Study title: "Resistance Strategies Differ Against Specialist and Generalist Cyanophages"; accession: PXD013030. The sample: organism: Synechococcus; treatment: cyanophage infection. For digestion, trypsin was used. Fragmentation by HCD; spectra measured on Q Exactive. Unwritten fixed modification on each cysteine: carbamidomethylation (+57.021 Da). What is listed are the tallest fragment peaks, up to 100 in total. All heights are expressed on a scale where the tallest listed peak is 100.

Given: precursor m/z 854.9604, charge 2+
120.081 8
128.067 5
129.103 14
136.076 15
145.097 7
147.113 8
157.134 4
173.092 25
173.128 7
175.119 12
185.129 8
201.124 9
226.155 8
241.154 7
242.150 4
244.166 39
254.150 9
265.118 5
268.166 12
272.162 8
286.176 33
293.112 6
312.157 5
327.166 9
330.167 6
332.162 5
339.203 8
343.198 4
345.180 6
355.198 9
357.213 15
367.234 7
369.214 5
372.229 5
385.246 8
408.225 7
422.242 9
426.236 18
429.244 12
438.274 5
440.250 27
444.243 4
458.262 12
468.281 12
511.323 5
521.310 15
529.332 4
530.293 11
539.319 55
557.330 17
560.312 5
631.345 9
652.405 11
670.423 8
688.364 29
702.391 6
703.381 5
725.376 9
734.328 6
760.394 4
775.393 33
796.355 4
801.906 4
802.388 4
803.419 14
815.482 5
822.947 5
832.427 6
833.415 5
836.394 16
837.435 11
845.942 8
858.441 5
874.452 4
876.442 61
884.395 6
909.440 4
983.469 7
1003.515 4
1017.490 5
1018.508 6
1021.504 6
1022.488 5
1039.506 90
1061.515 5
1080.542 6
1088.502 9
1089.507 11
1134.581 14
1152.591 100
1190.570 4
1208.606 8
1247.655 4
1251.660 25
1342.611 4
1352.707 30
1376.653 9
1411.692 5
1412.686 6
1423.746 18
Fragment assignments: 147.113 y1+, 244.166 y2+, 372.229 y3+, 429.244 y4+, 530.293 y5+, 631.345 y6+, 688.364 y7+, 775.393 y8+, 876.442 y9+, 1039.506 y10+, 1152.591 y11+, 1251.660 y12+, 1352.707 y13+, 1423.746 y14+, 173.092 b2+, 286.176 b3+, 357.213 b4+, 458.262 b5+, 557.330 b6+, 129.103 y1-H2O+, 226.155 y2-H2O+, 355.198 y3-NH3+, 1021.504 y10-H2O+, 1022.488 y10-NH3+, 1134.581 y11-H2O+, 268.166 b3-H2O+, 339.203 b4-H2O+, 440.250 b5-H2O+, 539.319 b6-H2O+, 652.405 b7-H2O+, 145.097 a2+, 529.332 a6+, 157.134 internal AI-CO, 173.128 internal TV-CO, 185.129 internal AI, 201.124 internal TV, 254.150 internal ATV-H2O, 265.118 internal YT, 272.162 internal ATV, 385.246 internal IATV, 136.076 immonium Y
Candidate peptides:
1. TAIATVLYTSGTTGQPK, probability 99%
Molecular formula: C75H125N19O26
Calculated mass: 1707.9043 Da
Share of listed intensity explained: 67%
Order not shown by the fragments: T1-A2